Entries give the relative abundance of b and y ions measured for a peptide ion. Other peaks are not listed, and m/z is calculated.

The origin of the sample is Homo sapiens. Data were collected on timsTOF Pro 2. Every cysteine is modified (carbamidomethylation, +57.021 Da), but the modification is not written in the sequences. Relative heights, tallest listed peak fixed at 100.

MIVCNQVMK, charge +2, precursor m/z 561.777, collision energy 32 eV
878.4222  100 = y7
147.1128  48 = y1
245.1318  42 = b2
779.3539  40 = y6
377.2217  31 = y3
344.2002  29 = b3
505.2803  23 = y4
991.5063  19 = y8
278.1533  18 = y2
619.3232  16 = y5
618.2738  6 = b5
746.3324  6 = b6

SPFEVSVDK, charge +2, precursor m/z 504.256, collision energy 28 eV
547.3086  100 = y5
448.2402  56 = y4
332.1605  50 = b3
823.4196  42 = y7
676.3512  36 = y6
262.1397  33 = y2
461.2031  30 = b4
361.2082  21 = y3
920.4724  8 = y8

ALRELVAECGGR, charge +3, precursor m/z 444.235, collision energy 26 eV
449.1925  100 = y4
649.2722  92 = y6
578.2351  67 = y5
583.3562  59 = b5
682.4246  57 = b6
753.4617  35 = b7
470.2722  32 = b4
882.5043  27 = b8
289.6212  26 = y5^2+
289.1619  24 = y3
341.2296  21 = b3
232.1404  18 = y2
550.2819  14 = b10^2+
573.7878  14 = y10^2+
292.1818  14 = b5^2+
748.3406  7 = y7

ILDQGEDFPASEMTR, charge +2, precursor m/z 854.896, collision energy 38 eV
407.2071  100 = y3
938.4400  86 = y8
656.3250  81 = b6
623.2817  77 = y5
791.3716  70 = y7
1239.5310  66 = y11
470.2609  62 = b4
771.3519  55 = b7
342.2024  49 = b3
1015.4731  34 = b9
918.4203  32 = b8
1086.5103  31 = b10
1182.5095  31 = y10
1367.5896  31 = y12
276.1666  27 = y2
527.2824  18 = b5
227.1754  16 = b2
1482.6166  15 = y13
536.2497  14 = y4
694.3188  14 = y6
1053.4669  14 = y9
1173.5422  14 = b11
1302.5848  14 = b12
1534.6730  14 = b14

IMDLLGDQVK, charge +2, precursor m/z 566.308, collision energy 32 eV
546.2882  100 = y5
246.1812  67 = y2
659.3723  63 = y6
772.4564  57 = y7
374.2398  52 = y3
887.4833  52 = y8
360.1588  48 = b3
245.1318  29 = b2
473.2428  17 = b4
489.2668  10 = y4
1018.5237  7 = y9

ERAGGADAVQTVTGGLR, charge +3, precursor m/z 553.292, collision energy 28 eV
503.2936  100 = y5
329.1512  51 = b7^2+
657.3259  35 = b14^2+
414.2096  29 = b4
364.6697  28 = b8^2+
657.2951  27 = b7
703.4097  26 = y7
628.8151  23 = b13^2+
827.4006  22 = b9
930.5367  16 = y9
955.4592  15 = b10
402.2459  13 = y4
831.4683  9 = y8
471.2310  6 = b5
602.3621  6 = y6
728.3322  6 = b8

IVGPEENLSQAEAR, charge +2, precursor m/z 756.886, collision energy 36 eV
661.3264  100 = y6
175.1190  69 = y1
1300.6128  61 = y12
446.2358  51 = y4
774.4105  50 = y7
1017.4960  49 = y9
888.4534  45 = y8
375.1987  40 = y3
574.2944  37 = y5
270.1812  33 = b3
625.3192  25 = b6
246.1561  24 = y2
496.2766  22 = b5
939.4782  20 = b9
213.1598  17 = b2
1399.6812  9 = y13
1146.5386  8 = y10
1243.5913  7 = y11

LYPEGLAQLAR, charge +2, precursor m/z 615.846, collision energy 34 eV
728.4413  100 = y7
954.5367  84 = y9
857.4839  80 = y8
671.4199  71 = y6
558.3358  61 = y5
560.2715  41 = b5
487.2987  18 = y4

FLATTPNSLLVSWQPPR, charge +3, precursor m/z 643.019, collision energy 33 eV
433.2445  100 = b4
497.2831  83 = y4
342.1848  79 = y5^2+
369.2245  71 = y3
869.4628  68 = y7
770.3944  52 = y6
272.1717  51 = y2
1058.5880  46 = b10
683.3624  41 = y5
945.5040  40 = b9
982.5469  40 = y8

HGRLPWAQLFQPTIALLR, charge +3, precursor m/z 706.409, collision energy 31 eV
374.2061  100 = b6^2+
473.7539  91 = b8^2+
603.8302  87 = b10^2+
667.8594  85 = b11^2+
585.4083  84 = y5
783.5087  72 = y7
911.5673  69 = y8
472.3242  66 = y4
409.7246  65 = b7^2+
530.2960  59 = b9^2+
827.4774  53 = y14^2+
1334.7117  53 = b11
401.2871  50 = y3
456.2873  40 = y8^2+
1206.6531  38 = b10
686.4559  34 = y6
946.5006  32 = b8
1171.7197  29 = y10
818.4420  18 = b7
1556.8948  18 = y13
1058.6357  16 = y9
747.4049  15 = b6
1059.5847  15 = b9
1299.7783  15 = y11

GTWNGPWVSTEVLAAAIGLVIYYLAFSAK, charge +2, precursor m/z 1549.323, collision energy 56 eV
1569.7697  100 = b15
985.4526  90 = b9
1075.5823  90 = y9
1670.9517  90 = y16
636.3715  34 = y6

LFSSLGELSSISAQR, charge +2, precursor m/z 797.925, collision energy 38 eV
1047.5430  100 = y10
348.1918  83 = b3
435.2238  69 = b4
548.3079  53 = b5
461.2467  51 = y4
748.3948  48 = y7
847.4560  48 = b8
374.2146  45 = y3
861.4789  42 = y8
934.4880  41 = b9
734.3719  40 = b7
1247.6591  39 = y12
261.1598  37 = b2
661.3628  37 = y6
1134.6041  34 = b11
574.3307  30 = y5
990.5214  29 = y9
1334.6910  21 = y13
1160.6270  9 = y11
303.1775  8 = y2
1021.5201  8 = b10

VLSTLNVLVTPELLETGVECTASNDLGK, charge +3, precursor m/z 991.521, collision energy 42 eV
840.5189  100 = b8
1094.4783  98 = y10
1480.6584  84 = y14
317.2183  82 = y3
965.4357  76 = y9
546.2882  74 = y5
704.3574  69 = y7
966.9646  69 = y18^2+
1351.6158  69 = y13
1017.4884  66 = y19^2+
939.5873  45 = b9
805.4050  44 = y8
432.2453  40 = y4
633.3203  40 = y6
1266.7303  39 = b12
797.3749  37 = y15^2+
853.9169  21 = y16^2+
676.3115  19 = y13^2+
1193.5466  19 = y11
300.1918  18 = b3
1040.6350  18 = b10
628.3665  16 = b6
727.4349  16 = b7
1250.5681  16 = y12